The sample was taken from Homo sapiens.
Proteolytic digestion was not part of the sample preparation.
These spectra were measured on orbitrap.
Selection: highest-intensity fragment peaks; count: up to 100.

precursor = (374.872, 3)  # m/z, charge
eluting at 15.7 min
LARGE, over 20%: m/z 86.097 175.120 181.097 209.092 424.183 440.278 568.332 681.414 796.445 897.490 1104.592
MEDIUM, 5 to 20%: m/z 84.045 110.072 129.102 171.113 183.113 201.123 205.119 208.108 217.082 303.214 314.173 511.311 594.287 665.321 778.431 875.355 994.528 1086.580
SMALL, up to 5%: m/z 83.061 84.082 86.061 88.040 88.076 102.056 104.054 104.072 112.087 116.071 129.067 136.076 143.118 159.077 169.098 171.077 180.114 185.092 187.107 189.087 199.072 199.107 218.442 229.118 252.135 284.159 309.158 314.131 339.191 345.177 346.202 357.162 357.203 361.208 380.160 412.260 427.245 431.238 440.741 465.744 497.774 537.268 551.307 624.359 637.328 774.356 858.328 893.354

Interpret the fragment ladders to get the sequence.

The precursor is at m/z 374.872, its charge is 3+, and its neutral mass is 1121.594 Da.

Stepping through the y ions from the C-terminus, beginning from water plus a proton (19.018):
y1 175.120: +156.102 = R
y2 303.214: +128.094 = K
y3 440.278: +137.064 = H
y4 511.311: +71.033 = A
y5 568.332: +57.021 = G
y6 681.414: +113.082 = L/I
y7 796.445: +115.031 = D
y8 897.490: +101.045 = T
y9 994.528: +97.038 = P
Remainder from the last y ion to MH+: 128.07 = Q

The matched peptide is QPTDLGAHKR, calculated mass 1121.594 Da. The masses do not tell L from I, so that choice is not read from the ladders.

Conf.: 0.99
Ion assignments: 175.120 is y1, 303.214 is y2, 440.278 is y3, 511.311 is y4, 568.332 is y5, 681.414 is y6, 796.445 is y7, 897.490 is y8, 994.528 is y9, 497.774 is y9++, 551.307 is y5-NH3, 778.431 is y7-H2O, 440.741 is y8-NH3++, 208.108 is b2-H2O, 209.092 is b2-NH3, 309.158 is b3-H2O, 424.183 is b4-H2O, 537.268 is b5-H2O, 594.287 is b6-H2O, 665.321 is b7-H2O, 465.744 is b9-H2O++, 129.067 is internal GA, 143.118 is internal LG-CO, 171.113 is internal LG, 181.097 is internal PT-H2O, 189.087 is internal TD-CO, 199.072 is internal TD-H2O, 199.107 is internal PT, 201.123 is internal DL-CO, 217.082 is internal TD, 229.118 is internal DL, 84.045 is Imm-Q-NH3, 84.082 is Imm-K-NH3, 86.097 is Imm-L/I, 88.040 is Imm-D, 110.072 is Imm-H, 112.087 is Imm-R-NH3